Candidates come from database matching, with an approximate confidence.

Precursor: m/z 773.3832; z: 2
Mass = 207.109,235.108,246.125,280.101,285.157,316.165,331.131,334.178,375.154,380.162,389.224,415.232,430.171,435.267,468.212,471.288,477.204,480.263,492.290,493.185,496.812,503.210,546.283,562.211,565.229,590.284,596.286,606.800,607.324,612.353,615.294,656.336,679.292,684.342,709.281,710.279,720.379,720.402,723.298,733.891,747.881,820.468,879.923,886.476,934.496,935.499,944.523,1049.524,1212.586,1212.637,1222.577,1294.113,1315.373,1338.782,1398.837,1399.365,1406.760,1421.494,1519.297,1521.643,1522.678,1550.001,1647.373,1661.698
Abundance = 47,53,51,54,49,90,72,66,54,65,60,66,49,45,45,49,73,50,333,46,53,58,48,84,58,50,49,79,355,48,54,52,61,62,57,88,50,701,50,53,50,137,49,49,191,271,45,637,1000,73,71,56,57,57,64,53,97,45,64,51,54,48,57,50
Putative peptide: FSVYDDVLDGIFR
Confidence: near certain
Modifications: none
Molecular formula: C72H104N16O22
Calculated monoisotopic mass: 1544.7511 Da
Mass error: +0.5 ppm
Share of listed intensity explained: 55%
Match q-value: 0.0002
Neutral mass: 1544.752 Da
Order taken from the database: F1-S2, D6-V7, I11-R13
Labelled peaks: y3 435.267, y4 492.290, y5 607.324, y6 720.402, y8 934.496, y9 1049.524, y10 1212.586, y10(2+) 606.800, y11(2+) 656.336, b2 235.108, b3 334.178, y5-NH3 590.284, b3-H2O 316.165, b6-H2O 709.281, a2 207.109

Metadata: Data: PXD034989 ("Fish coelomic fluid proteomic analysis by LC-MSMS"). Proteins were subjected to digestion with trypsin. Measured on timsTOF Pro.